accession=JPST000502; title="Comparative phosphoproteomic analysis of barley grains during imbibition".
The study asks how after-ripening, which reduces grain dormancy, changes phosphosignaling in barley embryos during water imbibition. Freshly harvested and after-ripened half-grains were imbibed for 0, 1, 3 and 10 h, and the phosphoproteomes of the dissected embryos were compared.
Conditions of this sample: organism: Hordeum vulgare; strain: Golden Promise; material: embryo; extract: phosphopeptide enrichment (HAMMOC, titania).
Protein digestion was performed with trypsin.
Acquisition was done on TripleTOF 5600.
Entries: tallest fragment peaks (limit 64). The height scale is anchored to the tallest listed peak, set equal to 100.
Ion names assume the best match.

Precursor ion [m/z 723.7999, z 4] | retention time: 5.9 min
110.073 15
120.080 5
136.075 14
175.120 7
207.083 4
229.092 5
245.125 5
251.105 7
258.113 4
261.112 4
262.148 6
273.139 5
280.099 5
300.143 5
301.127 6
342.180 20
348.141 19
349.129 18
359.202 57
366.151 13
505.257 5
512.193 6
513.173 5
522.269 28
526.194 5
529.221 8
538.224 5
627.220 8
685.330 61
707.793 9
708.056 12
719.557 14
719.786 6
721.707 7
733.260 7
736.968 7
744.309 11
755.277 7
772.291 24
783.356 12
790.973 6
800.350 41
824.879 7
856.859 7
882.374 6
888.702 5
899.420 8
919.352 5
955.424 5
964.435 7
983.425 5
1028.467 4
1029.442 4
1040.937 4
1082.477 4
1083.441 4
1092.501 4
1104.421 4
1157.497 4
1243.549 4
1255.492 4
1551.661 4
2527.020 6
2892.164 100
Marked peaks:
immonium H	110.073
immonium F	120.080
immonium Y	136.075
y1	175.120
b2	229.092
y2-NH3	245.125
y2	262.148
internal-HY	301.127
y3-NH3	342.180
b3-H2O	348.141
b3-NH3	349.129
y3	359.202
b3	366.151
b4-NH3	512.193
y4	522.269
b4	529.221
b5-NH3	627.220
y5	685.330
p-CH4SO++++	707.793
a7	744.309
b7-NH3	755.277
b7	772.291
y12++	783.356
b19+++	790.973
y6	800.350
y13++	856.859
y21+++	888.702
y7	899.420
b8	919.352
y8	1028.467
b18++	1104.421
y9	1157.497
y10-NH3	1255.492
y20	2527.020
p	2892.164
First choice: NNHYDGAM(+15.99)NFM(+15.99)HRDEEVDYYPSR
Confidence in the match: 99%
Modifications: oxidation on M8 and oxidation on M11; Monoisotopic mass: 2891.1664 Da; Precursor error: +1.4 ppm; Explained intensity: 78%; Backbone bonds with an ion: 16 of 22; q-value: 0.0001; Precursor neutral mass: 2891.170 Da; Order not shown by the fragments: D5-A7, N9-F10, H12-D14